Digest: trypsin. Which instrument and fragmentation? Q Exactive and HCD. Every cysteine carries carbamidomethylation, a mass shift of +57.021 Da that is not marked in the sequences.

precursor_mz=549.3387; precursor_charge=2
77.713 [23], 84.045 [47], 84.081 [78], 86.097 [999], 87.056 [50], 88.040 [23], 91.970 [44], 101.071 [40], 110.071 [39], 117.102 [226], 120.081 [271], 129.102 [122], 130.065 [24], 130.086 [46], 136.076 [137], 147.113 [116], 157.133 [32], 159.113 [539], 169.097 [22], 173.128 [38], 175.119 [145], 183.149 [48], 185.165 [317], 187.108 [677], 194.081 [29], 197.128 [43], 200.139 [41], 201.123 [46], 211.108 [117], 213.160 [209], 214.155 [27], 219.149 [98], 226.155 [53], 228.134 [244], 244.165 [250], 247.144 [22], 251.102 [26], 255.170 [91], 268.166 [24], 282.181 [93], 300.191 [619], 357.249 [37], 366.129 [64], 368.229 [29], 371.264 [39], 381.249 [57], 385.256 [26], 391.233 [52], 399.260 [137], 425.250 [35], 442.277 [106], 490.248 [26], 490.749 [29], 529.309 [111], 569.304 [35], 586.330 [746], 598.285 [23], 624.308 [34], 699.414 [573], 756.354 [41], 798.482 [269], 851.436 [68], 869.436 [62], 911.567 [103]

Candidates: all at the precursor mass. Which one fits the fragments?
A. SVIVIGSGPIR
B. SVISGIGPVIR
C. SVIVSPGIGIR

The answer is A. Matched fragment ions of the b and y series: 11 for A, 5 for B and 7 for C.

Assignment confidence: 99%
Ion assignments: {"86.097": "imm(L/I)", "159.113": "a2", "169.097": "b2-H2O", "175.119": "y1", "185.165": "int(VI-CO)", "187.108": "b2", "213.160": "int(VI)", "268.166": "int(GPI)", "282.181": "b3-H2O", "300.191": "b3", "368.229": "y3-NH3", "371.264": "a4", "381.249": "b4-H2O", "385.256": "y3", "391.233": "y8-NH3 2+", "399.260": "b4", "425.250": "y4-NH3", "442.277": "y4", "529.309": "y5", "569.304": "y6-NH3", "586.330": "y6", "699.414": "y7", "798.482": "y8", "911.567": "y9"}